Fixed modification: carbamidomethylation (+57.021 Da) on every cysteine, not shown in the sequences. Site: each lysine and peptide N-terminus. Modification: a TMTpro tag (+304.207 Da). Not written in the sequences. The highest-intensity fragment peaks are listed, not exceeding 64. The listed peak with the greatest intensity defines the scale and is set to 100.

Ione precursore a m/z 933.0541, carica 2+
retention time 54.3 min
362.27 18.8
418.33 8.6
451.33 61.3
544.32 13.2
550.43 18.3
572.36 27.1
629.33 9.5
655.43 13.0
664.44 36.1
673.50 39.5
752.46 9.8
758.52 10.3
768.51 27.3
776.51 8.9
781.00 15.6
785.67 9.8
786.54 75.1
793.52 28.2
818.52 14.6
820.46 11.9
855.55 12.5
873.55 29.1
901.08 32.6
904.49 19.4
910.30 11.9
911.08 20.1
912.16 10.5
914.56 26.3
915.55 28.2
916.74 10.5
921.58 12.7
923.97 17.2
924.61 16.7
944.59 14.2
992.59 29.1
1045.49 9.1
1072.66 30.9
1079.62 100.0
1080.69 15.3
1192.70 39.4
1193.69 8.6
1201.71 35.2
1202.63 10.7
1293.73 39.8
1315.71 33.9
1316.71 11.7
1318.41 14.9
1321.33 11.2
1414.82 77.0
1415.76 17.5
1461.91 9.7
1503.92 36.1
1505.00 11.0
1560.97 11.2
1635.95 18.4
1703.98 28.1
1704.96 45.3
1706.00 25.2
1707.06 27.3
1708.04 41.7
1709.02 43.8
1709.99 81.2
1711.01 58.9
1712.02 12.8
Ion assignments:
451.33 → y1
550.43 → y2
664.44 → y3
793.52 → y4
921.58 → y5
992.59 → y6
1079.62 → y7
1192.70 → y8
1293.73 → y9
1503.92 → y11
752.46 → y11^2
362.27 → b1
572.36 → b3
673.50 → b4
786.54 → b5
873.55 → b6
944.59 → b7
1072.66 → b8
1201.71 → b9
1315.71 → b10
1414.82 → b11
776.51 → y4-NH3
904.49 → y5-NH3
655.43 → b4-H2O
768.51 → b5-H2O
855.55 → b6-H2O
544.32 → a3
758.52 → a5
923.97 → p-H2O^2
1080.69 → y7 iso1
1193.69 → y8 iso1
1202.63 → b9 iso1
1316.71 → b10 iso1
1415.76 → b11 iso1
1505.00 → y11 iso1
Putative peptide: GPLTISAQENVK
Posterior probability: 99%
Modified residues: only the fixed ones | Elemental formula: C70[13C]14H143N17[15N]4O25 | Calculated mass: 1864.0915 Da | Share of listed intensity explained: 60% | Bonds covered: 10 of 11 | Source protein: Intersectin-1 (ITSN1, Q15811) | Organism: Homo sapiens

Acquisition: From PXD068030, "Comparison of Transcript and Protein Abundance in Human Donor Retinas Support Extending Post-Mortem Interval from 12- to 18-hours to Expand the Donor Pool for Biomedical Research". The biological source of the sample is Homo sapiens. Recorded for this sample: material: retina (macular punch inferior to fovea); mixed in multiplex: post-mortem interval 12 h and 18 h, 7 donors; fraction: high pH fraction 29% acetonitrile. Enzyme used for proteolysis: trypsin. MS/MS on Orbitrap Eclipse, fragmentation by CID. MS2 resolution: low (0.5 m/z tolerance).